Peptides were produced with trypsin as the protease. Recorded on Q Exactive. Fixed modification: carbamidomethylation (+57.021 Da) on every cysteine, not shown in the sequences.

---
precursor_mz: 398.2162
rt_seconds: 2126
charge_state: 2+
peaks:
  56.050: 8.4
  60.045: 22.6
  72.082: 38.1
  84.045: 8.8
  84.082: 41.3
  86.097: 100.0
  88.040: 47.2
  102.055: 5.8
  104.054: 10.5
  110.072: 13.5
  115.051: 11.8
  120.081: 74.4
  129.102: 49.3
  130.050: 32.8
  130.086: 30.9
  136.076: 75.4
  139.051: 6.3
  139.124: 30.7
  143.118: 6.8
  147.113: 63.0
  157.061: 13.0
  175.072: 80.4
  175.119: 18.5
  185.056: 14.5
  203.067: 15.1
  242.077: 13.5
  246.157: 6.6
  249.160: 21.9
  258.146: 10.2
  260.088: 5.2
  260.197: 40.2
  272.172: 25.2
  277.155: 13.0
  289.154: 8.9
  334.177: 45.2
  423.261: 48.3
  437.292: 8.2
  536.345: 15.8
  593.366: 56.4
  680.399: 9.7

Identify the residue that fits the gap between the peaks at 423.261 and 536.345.
The peaks are 113.084 apart, matching leucine or isoleucine (L/I) with residue mass 113.084.

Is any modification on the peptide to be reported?
Negative.

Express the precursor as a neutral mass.
794.418 Da [(m/z − 1.00728) × 2].

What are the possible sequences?
- DSGLYIK - high, 99%

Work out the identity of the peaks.
imm(S) 60.045, imm(K-NH3) 84.082, imm(L/I) 86.097, a_1 88.040, y_1-H2O 129.102, y_1-NH3 130.086, imm(Y) 136.076, y_1 147.113, a_2 175.072, b_2-H2O 185.056, b_2 203.067, b_3-H2O 242.077, int LY-CO 249.160, int SGL 258.146, b_3 260.088, y_2 260.197, int LY 277.155, int GLY 334.177, y_3 423.261, y_4 536.345, y_5 593.366, y_6 680.399

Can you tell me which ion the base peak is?
m/z 86.097 is identified as imm(L/I), representing the immonium ion of leucine or isoleucine.

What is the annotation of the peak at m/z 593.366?
Assignment for m/z 593.366: y_5, i.e. the last 5 residues (GLYIK), charge 1+.

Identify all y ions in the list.
y1, y2, y3, y4, y5 and y6.